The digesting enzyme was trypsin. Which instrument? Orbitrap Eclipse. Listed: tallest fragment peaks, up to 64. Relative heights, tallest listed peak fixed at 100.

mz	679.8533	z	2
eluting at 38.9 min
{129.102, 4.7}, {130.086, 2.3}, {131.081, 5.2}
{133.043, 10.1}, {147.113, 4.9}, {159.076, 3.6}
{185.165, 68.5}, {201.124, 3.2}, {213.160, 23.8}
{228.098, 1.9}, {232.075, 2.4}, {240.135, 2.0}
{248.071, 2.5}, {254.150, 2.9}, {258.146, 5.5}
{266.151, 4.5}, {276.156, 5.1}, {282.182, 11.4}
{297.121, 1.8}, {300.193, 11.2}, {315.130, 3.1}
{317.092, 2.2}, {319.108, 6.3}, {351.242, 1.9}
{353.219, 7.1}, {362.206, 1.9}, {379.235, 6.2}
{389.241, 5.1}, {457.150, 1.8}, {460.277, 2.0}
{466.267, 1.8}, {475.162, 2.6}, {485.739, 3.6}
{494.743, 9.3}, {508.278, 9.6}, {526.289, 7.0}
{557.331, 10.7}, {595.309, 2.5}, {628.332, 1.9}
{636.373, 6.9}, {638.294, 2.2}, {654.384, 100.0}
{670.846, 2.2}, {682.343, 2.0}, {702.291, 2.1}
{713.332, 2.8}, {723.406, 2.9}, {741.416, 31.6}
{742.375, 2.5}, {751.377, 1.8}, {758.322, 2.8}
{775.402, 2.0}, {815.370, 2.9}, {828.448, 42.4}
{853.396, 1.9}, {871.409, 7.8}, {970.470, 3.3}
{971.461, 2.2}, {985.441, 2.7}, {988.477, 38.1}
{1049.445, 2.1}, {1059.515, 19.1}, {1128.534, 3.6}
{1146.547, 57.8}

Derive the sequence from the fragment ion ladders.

Given a precursor m/z of 679.8533 and a charge of 2+, the neutral mass equals 1357.692 Da.

The y ladder begins at 19.018 (water plus a proton) and is read from the C-terminus:
y1 147.113: +128.095 = K
y2 276.156: +129.043 = E
y3 389.241: +113.085 = L/I
y4 460.277: +71.036 = A
y5 557.331: +97.054 = P
y6 654.384: +97.053 = P
y7 741.416: +87.032 = S
y8 828.448: +87.032 = S
y9 988.477: +160.029 = C(+57.02)
y10 1059.515: +71.038 = A
y11 1146.547: +87.032 = S
End of the y ladder to MH+: 212.15 = a mass that would fit L/I + V

b-ion series, N-terminus onward, starting at 1.007 (a proton):
b2 213.160: +212.153 = a mass that would fit L/I + V
b3 300.193: +87.033 = S
b 970.470: +670.277 = residues not identified by this step
Between the last b ion and the whole peptide (MH+ - H2O): 370.22 = residues not identified by this step

Putting the steps together: [212.153]SAC[Carbamidomethyl]SSPPALEK. This is not a full sequence. Any L could be I.

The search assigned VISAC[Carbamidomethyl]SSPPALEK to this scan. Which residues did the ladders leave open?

212.153 = VI (calculated 212.152)
Calculated mass 1357.691 Da; observed 1357.692 Da.

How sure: very high
Fragment annotation: [(129.102, "y1-H2O"), (130.086, "y1-NH3"), (131.081, "int. SA-CO"), (133.043, "immonium C(cam)"), (147.113, "y1"), (159.076, "int. SA"), (185.165, "a2"), (201.124, "int. IS"), (213.160, "b2"), (232.075, "int. AC[Carbamidomethyl]"), (248.071, "int. C[Carbamidomethyl]S"), (258.146, "y2-H2O"), (266.151, "int. PPA"), (276.156, "y2"), (282.182, "b3-H2O"), (300.193, "b3"), (319.108, "int. SAC[Carbamidomethyl]"), (353.219, "b4-H2O"), (362.206, "y7-H2O^2"), (379.235, "int. PPAL"), (389.241, "y3"), (460.277, "y4"), (485.739, "y9-H2O^2"), (494.743, "y9^2"), (508.278, "int. PPALE"), (557.331, "y5"), (636.373, "y6-H2O"), (654.384, "y6"), (670.846, "parent-H2O^2"), (723.406, "y7-H2O"), (741.416, "y7"), (828.448, "y8"), (970.470, "b10"), (971.461, "y9-NH3"), (988.477, "y9"), (1059.515, "y10"), (1128.534, "y11-H2O"), (1146.547, "y11")]